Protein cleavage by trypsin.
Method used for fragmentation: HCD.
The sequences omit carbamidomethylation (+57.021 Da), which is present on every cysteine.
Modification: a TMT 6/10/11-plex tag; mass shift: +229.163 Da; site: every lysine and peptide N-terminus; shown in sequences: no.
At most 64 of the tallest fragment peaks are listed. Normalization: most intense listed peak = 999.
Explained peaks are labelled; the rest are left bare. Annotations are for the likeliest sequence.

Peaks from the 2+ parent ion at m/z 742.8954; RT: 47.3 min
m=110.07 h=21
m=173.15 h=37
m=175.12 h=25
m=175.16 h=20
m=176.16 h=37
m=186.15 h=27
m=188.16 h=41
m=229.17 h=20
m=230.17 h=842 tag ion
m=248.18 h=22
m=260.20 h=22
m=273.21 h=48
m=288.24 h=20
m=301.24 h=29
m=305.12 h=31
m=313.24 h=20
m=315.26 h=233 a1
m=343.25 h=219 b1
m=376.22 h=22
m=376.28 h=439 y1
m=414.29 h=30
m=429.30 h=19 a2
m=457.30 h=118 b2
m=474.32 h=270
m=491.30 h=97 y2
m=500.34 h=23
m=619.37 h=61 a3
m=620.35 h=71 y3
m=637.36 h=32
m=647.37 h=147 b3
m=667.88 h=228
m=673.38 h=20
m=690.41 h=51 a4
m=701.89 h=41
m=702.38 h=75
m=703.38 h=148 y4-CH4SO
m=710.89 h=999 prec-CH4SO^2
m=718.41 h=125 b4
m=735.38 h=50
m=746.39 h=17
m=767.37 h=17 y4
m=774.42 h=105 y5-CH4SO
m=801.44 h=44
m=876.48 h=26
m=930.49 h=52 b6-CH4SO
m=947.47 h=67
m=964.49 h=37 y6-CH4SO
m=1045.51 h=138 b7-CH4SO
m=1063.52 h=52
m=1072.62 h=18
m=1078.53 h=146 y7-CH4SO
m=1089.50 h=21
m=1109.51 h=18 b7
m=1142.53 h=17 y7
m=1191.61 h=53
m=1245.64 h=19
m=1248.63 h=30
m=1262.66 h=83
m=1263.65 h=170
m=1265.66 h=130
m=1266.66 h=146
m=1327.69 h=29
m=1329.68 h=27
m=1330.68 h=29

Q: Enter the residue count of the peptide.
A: Peptide length = 8 residues.

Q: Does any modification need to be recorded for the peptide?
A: Yes, the peptide is modified: oxidation to kynurenine on W3 and oxidation on M5.

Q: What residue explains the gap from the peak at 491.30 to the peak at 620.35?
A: The gap is 129.05, which matches glutamate (E), residue mass 129.04.

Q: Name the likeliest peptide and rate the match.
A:
* INW[+3.9949]AM[+15.9949]EDK (fairly high)

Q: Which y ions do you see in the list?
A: y1, y2, y3, y4 and y7.